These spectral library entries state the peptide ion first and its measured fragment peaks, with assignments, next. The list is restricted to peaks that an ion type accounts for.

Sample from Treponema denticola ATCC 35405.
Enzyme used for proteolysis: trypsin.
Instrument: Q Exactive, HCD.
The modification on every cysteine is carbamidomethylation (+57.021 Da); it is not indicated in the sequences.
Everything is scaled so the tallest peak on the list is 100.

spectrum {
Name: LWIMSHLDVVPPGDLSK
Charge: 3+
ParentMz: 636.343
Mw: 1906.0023
Peak	m/z	相対強度	帰属
1	129.102	30	y1-H2O+
2	130.086	11	y1-NH3+
3	147.113	18	y1+
4	159.092	25	immonium W
5	234.145	15	y2+
6	270.108	26	int. PGD
7	272.176	40	a2+
8	300.171	34	b2+
9	328.187	8	int. LDV
10	338.182	8	int. SHL
11	347.229	10	y3+
12	356.139	7	int. MSH
13	357.195	12	y7++
14	366.178	9	int. HLD
15	367.161	30	int. PPGD
16	383.193	6	int. PGDL
17	453.209	12	int. SHLD
18	469.224	11	int. IMSH
19	480.246	10	int. PPGDL
20	519.280	7	y5+
21	567.277	6	int. PPGDLS
22	616.331	40	y6+
23	695.371	14	y7-H2O+
24	713.383	100	y7+
25	768.391	8	b6+
26	812.451	5	y8+
27	996.497	17	b8+
28	1095.570	5	b9+
}
Match probability: 99%

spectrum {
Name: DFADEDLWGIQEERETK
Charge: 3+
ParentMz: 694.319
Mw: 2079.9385
Peak	m/z	相対強度	帰属
1	120.081	42	immonium F
2	129.102	22	y1-H2O+
3	130.086	7	y1-NH3+
4	147.113	9	y1+
5	159.077	3	int. AD-CO
6	159.092	15	immonium W
7	187.072	8	int. AD
8	201.124	19	int. DL-CO
9	229.118	6	int. DL
10	235.108	100	a2+
11	244.108	2	int. WG
12	245.076	11	int. DE
13	248.161	3	y2+
14	263.103	18	b2+
15	316.114	3	int. ADE
16	334.141	2	b3+
17	360.104	18	int. DED
18	431.141	9	int. ADED
19	533.307	4	y4+
20	545.285	2	y9++
21	638.322	5	y10++
22	662.349	6	y5+
23	791.385	7	y6+
24	901.435	3	y7-H2O+
25	902.427	3	y7-NH3+
26	919.449	13	y7+
27	1032.535	5	y8+
28	1071.543	3	y9-H2O+
29	1072.534	4	y9-NH3+
30	1089.555	31	y9+
31	1275.636	15	y10+
}
Match probability: 99%

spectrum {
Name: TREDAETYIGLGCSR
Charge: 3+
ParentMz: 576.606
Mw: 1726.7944
Peak	m/z	相対強度	帰属
1	133.043	5	immonium C(cam)
2	136.076	83	immonium Y
3	143.118	7	int. IG-CO
4	158.093	5	y1-NH3+
5	171.113	7	int. IG
6	175.119	18	y1+
7	213.087	7	int. ET-H2O
8	228.134	6	int. GLG
9	231.096	12	int. ET
10	245.125	7	y2-NH3+
11	262.152	5	y2+
12	422.182	5	y3+
13	462.178	5	y4-NH3+
14	479.204	42	y4+
15	502.227	14	b4+
16	556.243	8	b5-NH3+
17	573.264	9	b5+
18	592.289	16	y5+
19	632.286	6	y6-NH3+
20	649.309	100	y6+
21	674.310	6	a6+
22	702.306	22	b6+
23	762.394	18	y7+
24	775.359	7	a7+
25	785.342	27	b7-H2O+
26	803.353	26	b7+
27	938.421	28	a8+
28	948.408	4	b8-H2O+
29	966.418	26	b8+
30	1136.532	7	b10+
}
Match probability: 99%

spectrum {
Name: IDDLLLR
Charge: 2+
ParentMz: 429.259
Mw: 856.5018
Peak	m/z	相対強度	帰属
1	158.093	20	y1-NH3+
2	175.119	100	y1+
3	201.124	51	a2+
4	229.118	50	b2+
5	271.177	29	y2-NH3+
6	288.202	24	y2+
7	342.203	20	int. DLL
8	344.146	35	b3+
9	384.263	11	y3-NH3+
10	401.287	35	y3+
11	514.372	72	y4+
12	629.398	60	y5+
13	744.426	69	y6+
}
Match probability: 99%

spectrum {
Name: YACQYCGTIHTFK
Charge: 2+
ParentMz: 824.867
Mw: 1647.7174
Peak	m/z	相対強度	帰属
1	120.081	16	immonium F
2	129.103	30	y1-H2O+
3	130.086	17	y1-NH3+
4	133.043	93	immonium C(cam)
5	136.076	100	immonium Y
6	147.113	33	y1+
7	204.081	6	int. AC-CO
8	207.113	53	a2+
9	232.075	16	int. AC
10	235.108	35	b2+
11	239.114	23	int. HT
12	251.150	9	int. IH
13	289.097	56	int. CQ
14	294.182	18	y2+
15	301.096	7	int. CGT-H2O
16	319.107	6	int. CGT
17	352.198	5	int. TIH
18	360.135	8	int. ACQ
19	367.144	6	a3+
20	386.183	11	int. HTF
21	395.139	33	b3+
22	395.229	27	y3+
23	409.220	7	int. GTIH
24	452.158	15	int. CQY
25	514.278	30	y4-H2O+
26	523.200	8	b4+
27	532.288	49	y4+
28	645.373	6	y5+
29	785.433	6	y7-H2O+
30	803.441	23	y7+
31	945.467	9	y8-H2O+
32	963.472	34	y8+
33	1108.530	10	y9-H2O+
34	1126.537	34	y9+
35	1236.578	5	y10-H2O+
36	1237.563	13	y10-NH3+
37	1254.591	8	y10+
}
Match probability: 99%

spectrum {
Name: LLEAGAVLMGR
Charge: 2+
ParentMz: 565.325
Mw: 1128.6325
Peak	m/z	相対強度	帰属
1	158.093	7	y1-NH3+
2	173.092	5	int. EA-CO
3	175.119	22	y1+
4	183.077	5	int. EA-H2O
5	185.165	4	int. VL-CO
6	199.181	100	a2+
7	200.103	4	int. AGA
8	201.087	4	int. EA
9	213.160	4	int. VL
10	215.114	9	y2-NH3+
11	215.139	10	int. LE-CO
12	217.137	5	int. LM-CO
13	227.176	39	b2+
14	228.135	9	int. GAV
15	232.141	10	y2+
16	243.134	12	int. LE
17	245.131	3	int. LM
18	258.108	3	int. EAG
19	299.172	7	int. AGAV
20	314.170	4	int. LEA
21	329.146	7	int. EAGA
22	341.220	5	int. GAVL
23	346.154	8	y3-NH3+
24	356.221	6	b3+
25	363.181	15	y3+
26	459.239	6	y4-NH3+
27	476.266	26	y4+
28	575.334	23	y5+
29	646.372	11	y6+
30	703.393	50	y7+
31	774.430	59	y8+
32	885.462	11	y9-H2O+
33	903.472	76	y9+
34	1016.559	8	y10+
}
Match probability: 99%